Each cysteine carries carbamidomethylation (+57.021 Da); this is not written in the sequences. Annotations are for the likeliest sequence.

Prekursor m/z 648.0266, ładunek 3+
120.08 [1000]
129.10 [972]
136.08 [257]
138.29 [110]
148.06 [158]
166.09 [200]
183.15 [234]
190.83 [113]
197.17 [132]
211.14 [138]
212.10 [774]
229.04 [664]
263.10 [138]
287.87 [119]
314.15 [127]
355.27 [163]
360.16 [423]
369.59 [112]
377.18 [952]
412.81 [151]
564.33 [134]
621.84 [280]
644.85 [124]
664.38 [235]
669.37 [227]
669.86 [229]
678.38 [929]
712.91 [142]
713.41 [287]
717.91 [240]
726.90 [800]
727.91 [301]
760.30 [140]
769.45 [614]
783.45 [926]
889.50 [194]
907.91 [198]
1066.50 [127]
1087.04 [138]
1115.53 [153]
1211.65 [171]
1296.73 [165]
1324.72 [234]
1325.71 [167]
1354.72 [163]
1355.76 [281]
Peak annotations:
166.09 y1 +F
377.18 y3 +PN
355.27 b3 +KLL
621.84 b11^2
1355.76 b12 +L
678.38 b12^2
726.90 b13^2 +P
783.45 b14^2 +L
263.10 y2-NH3
360.16 y3-NH3
669.37 b12-H2O^2
669.86 b12-NH3^2
717.91 b13-H2O^2
212.10 internal-PN
120.08 immonium F
Matches:
1. KLLEGEESRISLPLPNF (high, 90%)
PTMs: none
Formula: C88H144N22O27
Calculated monoisotopic mass: 1941.0571 Da
Precursor mass error: +0.4 ppm
Intensity explained: 52%
Cleavages seen: 6 of 16
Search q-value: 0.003
Protein match: Vimentin (VIM, P08670)
Location: 402-418
Residues whose order the peaks leave open: K1-L3, E4-S11, P15-N16

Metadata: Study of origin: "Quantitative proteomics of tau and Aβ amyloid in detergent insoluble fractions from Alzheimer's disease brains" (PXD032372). Derived from Homo sapiens. Conditions of this sample: material: frontal cortex; clinical group: Alzheimer's disease. The digestion used Lys-N. Fragmentation: HCD; instrument: Orbitrap Eclipse.